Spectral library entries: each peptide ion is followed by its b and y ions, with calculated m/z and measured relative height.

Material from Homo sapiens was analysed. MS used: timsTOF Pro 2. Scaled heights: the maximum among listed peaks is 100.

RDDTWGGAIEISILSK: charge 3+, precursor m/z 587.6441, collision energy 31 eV
234.14/26 y(2)
272.14/19 b(2)
337.65/42 b(5)^2
347.23/66 y(3)
387.16/28 b(3)
394.67/57 b(7)^2
460.31/8 y(4)
488.21/37 b(4)
547.34/57 y(5)
551.25/31 b(10)^2
660.43/65 y(6)
674.29/25 b(5)
731.31/30 b(6)
788.33/19 b(7)
789.47/73 y(7)
859.37/100 b(8)
902.56/33 y(8)
972.45/9 b(9)
973.59/24 y(9)
1101.50/10 b(10)

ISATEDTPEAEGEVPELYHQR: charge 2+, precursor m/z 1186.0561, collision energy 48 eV
303.18/25 y(2)
440.24/54 y(3)
502.25/90 b(5)
603.30/48 y(4)
617.28/60 b(6)
716.38/46 y(5)
718.33/60 b(7)
942.48/100 y(7)
1144.50/46 b(11)

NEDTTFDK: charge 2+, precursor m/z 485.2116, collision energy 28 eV
244.09/27 b(2)
262.14/43 y(2)
359.12/6 b(3)
409.21/46 y(3)
460.17/29 b(4)
510.26/100 y(4)
561.22/20 b(5)
611.30/74 y(5)
708.28/17 b(6)
726.33/58 y(6)
855.37/26 y(7)

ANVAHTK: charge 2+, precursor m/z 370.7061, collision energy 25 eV
385.22/78 y(3)
456.26/100 y(4)
493.25/50 b(5)
555.32/66 y(5)
669.37/60 y(6)

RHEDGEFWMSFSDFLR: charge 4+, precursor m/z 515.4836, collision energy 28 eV
298.13/100 b(5)^2
362.65/76 b(6)^2
435.27/84 y(3)
436.19/66 b(7)^2
436.22/27 y(7)^2
529.23/76 b(8)^2
538.24/28 b(4)
550.30/73 y(4)
594.75/91 b(9)^2
595.26/37 b(5)
637.33/88 y(5)
724.30/67 b(6)
784.40/29 y(6)
871.37/82 b(7)
871.43/28 y(7)
1057.45/30 b(8)

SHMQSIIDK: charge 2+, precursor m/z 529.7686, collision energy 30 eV
225.10/44 b(2)
262.14/100 y(2)
356.14/60 b(3)
375.22/43 y(3)
484.20/43 b(4)
488.31/39 y(4)
571.23/81 b(5)
575.34/59 y(5)
684.31/9 b(6)
703.40/29 y(6)
797.40/19 b(7)
834.44/62 y(7)
912.42/11 b(8)

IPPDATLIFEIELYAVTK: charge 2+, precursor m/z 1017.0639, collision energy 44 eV
248.16/82 y(2)
347.23/68 y(3)
418.27/23 y(4)
581.33/100 y(5)
595.31/57 b(6)
694.41/25 y(6)
708.39/98 b(7)
821.48/98 b(8)
823.46/25 y(7)
1212.65/25 y(10)
1438.82/23 y(12)

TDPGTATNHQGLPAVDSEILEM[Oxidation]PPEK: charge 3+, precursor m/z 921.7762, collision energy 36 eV
276.16/25 y(2)
309.15/31 y(5)^2
371.16/74 b(4)
373.21/38 y(3)
430.22/78 y(7)^2
470.26/100 y(4)
486.76/71 y(8)^2
512.23/13 b(10)^2
540.74/62 b(11)^2
543.24/35 b(6)
597.28/59 b(12)^2
617.30/27 y(5)
644.29/13 b(7)
645.81/48 b(13)^2
681.33/73 b(14)^2
701.84/54 y(12)^2
730.86/37 b(15)^2
746.34/62 y(6)
785.89/36 y(14)^2
788.37/34 b(16)^2
831.89/11 b(17)^2
859.42/28 y(7)
896.41/40 b(18)^2
952.95/49 b(19)^2
972.51/42 y(8)
1009.49/40 b(20)^2
1023.45/40 b(10)
1080.47/43 b(11)
1101.55/27 y(9)
1111.04/47 y(20)^2
1188.58/24 y(10)
1193.55/25 b(12)
1196.06/38 b(23)^2
1303.61/23 y(11)

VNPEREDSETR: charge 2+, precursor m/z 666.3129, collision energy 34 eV
276.17/100 y(2)
492.24/58 y(4)
607.27/56 y(5)
725.36/65 b(6)
736.31/36 y(6)
840.38/32 b(7)
1056.46/69 b(9)

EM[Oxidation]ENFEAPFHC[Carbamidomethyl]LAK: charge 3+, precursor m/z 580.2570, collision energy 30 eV
218.15/90 y(2)
277.09/7 b(2)
331.23/42 y(3)
388.20/33 y(6)^2
436.73/49 y(7)^2
472.24/64 y(8)^2
491.26/24 y(4)
520.17/38 b(4)
536.77/34 y(9)^2
610.30/42 y(10)^2
628.32/100 y(5)
667.24/33 b(5)
667.32/46 y(11)^2
731.84/33 y(12)^2
775.39/24 y(6)
796.28/28 b(6)
867.32/8 b(7)
872.44/63 y(7)
943.48/23 y(8)
1072.52/8 y(9)

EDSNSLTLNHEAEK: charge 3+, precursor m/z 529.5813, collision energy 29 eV
420.71/71 y(7)^2
471.24/100 y(8)^2
476.24/53 y(4)
527.78/23 y(9)^2
533.18/21 b(5)
571.30/72 y(10)^2
613.29/47 y(5)
727.34/61 y(6)
729.35/55 y(13)^2
840.42/43 y(7)
941.47/60 y(8)
1141.58/22 y(10)

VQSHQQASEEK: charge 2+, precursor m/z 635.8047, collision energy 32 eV
276.16/94 y(2)
315.17/56 b(3)
452.23/75 b(4)
492.23/23 y(4)
563.27/21 y(5)
691.33/62 y(6)
708.34/100 b(6)
819.38/23 y(7)
956.44/40 y(8)
995.45/38 b(9)
1043.48/40 y(9)
1124.50/42 b(10)